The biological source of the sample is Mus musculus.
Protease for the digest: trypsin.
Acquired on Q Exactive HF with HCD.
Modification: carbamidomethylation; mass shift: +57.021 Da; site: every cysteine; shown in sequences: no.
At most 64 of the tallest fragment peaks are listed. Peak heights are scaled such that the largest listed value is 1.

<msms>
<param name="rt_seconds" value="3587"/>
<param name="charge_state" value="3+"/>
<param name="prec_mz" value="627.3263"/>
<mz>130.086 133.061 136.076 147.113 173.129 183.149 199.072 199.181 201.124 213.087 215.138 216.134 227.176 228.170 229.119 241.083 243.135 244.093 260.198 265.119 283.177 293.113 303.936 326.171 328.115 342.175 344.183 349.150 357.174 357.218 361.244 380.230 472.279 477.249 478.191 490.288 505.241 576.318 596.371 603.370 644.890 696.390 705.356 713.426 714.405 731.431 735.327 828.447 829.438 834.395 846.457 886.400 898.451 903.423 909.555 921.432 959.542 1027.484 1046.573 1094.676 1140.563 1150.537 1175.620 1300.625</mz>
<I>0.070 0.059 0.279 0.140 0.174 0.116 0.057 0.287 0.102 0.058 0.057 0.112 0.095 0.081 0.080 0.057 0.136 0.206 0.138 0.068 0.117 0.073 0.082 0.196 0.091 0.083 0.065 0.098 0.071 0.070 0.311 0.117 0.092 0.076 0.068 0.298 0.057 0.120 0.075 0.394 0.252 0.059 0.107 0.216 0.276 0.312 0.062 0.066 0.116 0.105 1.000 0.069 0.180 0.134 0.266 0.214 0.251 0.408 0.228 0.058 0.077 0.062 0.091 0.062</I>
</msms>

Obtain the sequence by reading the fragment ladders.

Given a precursor m/z of 627.3263 and a charge of 3+, the neutral mass equals 1878.957 Da.

y series | from C-terminus | start H2O + H+ (19.018):
y1 147.113: +128.095 = K
y2 260.198: +113.085 = L/I
y3 361.244: +101.046 = T
y4 490.288: +129.044 = E
y5 603.370: +113.082 = L/I
y6 731.431: +128.061 = Q
y7 846.457: +115.026 = D
y8 959.542: +113.085 = L/I
y9 1046.573: +87.031 = S
y10 1175.620: +129.047 = E
The last y ion falls 704.34 short of MH+, which corresponds to residues left unassigned

Take a proton (1.007) as the start and read the b series from the N-terminus:
b2 228.170: +227.163 = possibly K + V (order not shown)
b? 576.318: +348.148 = residues left unassigned
b? 705.356: +129.038 = E
b? 834.395: +129.039 = E
b? 921.432: +87.037 = S

Partial sequence: [gap 227.163][gap 348.148]EESLDQLETLK. L = Leu or Ile.

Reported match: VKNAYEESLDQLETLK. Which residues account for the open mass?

227.163 Da is VK, whose residues add up to 227.163.
348.148 Da is NAY, whose residues add up to 348.143.
Total: 1878.957 Da calculated, 1878.957 Da from the precursor.

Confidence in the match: 99%
Matched peaks:
| m/z | ion |
|---|---|
| 130.09 | y1-NH3 |
| 136.08 | immonium Y |
| 147.11 | y1 |
| 173.13 | int(SL-CO) |
| 201.12 | int(SL) |
| 215.14 | int(TL) |
| 228.17 | b2 |
| 229.12 | int(LD) |
| 243.14 | int(LE) |
| 244.09 | int(DQ) |
| 260.20 | y2 |
| 265.12 | int(YE-CO) |
| 293.11 | int(YE) |
| 326.17 | int(LET-H2O) |
| 344.18 | int(LET) |
| 349.15 | int(NAY) |
| 361.24 | y3 |
| 472.28 | y4-H2O |
| 477.25 | int(KNAY) |
| 478.19 | int(NAYE) |
| 490.29 | y4 |
| 576.32 | b5 |
| 603.37 | y5 |
| 705.36 | b6 |
| 713.43 | y6-H2O |
| 714.41 | y6-NH3 |
| 731.43 | y6 |
| 828.45 | y7-H2O |
| 829.44 | y7-NH3 |
| 834.40 | b7 |
| 846.46 | y7 |
| 903.42 | b8-H2O |
| 921.43 | b8 |
| 959.54 | y8 |
| 1046.57 | y9 |
| 1175.62 | y10 |